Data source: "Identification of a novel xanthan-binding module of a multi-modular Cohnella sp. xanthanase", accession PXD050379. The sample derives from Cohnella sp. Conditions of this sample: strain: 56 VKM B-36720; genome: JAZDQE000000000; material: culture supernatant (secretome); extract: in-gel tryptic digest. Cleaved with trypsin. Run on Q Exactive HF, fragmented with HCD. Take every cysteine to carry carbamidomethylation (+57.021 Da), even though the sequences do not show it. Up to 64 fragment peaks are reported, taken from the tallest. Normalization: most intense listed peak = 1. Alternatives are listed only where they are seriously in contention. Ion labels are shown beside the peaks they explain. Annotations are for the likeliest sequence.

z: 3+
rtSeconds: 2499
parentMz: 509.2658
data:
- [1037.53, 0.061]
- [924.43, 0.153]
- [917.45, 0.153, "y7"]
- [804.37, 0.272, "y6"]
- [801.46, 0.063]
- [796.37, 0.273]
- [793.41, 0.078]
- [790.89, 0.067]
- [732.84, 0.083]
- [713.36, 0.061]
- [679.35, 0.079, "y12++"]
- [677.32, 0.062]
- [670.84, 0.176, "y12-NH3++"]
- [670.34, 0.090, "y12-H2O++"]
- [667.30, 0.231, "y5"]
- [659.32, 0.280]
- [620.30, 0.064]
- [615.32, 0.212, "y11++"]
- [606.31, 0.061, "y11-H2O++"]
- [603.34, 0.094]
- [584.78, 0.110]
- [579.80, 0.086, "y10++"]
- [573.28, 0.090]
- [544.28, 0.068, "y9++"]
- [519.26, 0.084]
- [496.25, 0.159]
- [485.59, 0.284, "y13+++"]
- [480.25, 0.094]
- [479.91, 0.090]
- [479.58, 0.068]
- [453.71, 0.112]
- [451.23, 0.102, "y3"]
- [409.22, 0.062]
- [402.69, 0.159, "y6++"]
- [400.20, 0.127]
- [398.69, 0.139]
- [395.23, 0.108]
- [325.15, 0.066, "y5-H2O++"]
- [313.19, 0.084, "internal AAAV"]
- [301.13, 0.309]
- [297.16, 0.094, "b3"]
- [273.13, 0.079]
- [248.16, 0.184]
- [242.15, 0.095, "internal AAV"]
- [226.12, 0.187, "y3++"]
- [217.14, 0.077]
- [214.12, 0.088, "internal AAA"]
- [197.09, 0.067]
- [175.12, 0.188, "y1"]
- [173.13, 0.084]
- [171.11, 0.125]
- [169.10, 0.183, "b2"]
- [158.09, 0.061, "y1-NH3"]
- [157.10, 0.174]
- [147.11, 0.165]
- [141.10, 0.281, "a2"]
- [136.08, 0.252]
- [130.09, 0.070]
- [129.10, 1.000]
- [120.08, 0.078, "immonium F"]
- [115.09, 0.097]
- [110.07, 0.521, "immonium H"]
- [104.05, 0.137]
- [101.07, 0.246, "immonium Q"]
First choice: APQAAAVIHTDFER
Estimated confidence: 99%
Modifications: none; Molecular formula: C67H104N20O21; Precursor mass error: +4.6 ppm; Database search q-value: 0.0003; From protein: Ribosome-binding ATPase YchF (ychF, A0ABT6TU18); Neutral mass: 1524.776 Da
Probable second peptide in the scan: GVYHVQNAMIQHYYTGR (4+, m/z 510.00): b2 157.10, y4 496.25, y5 659.32, y6 796.37, y7 924.43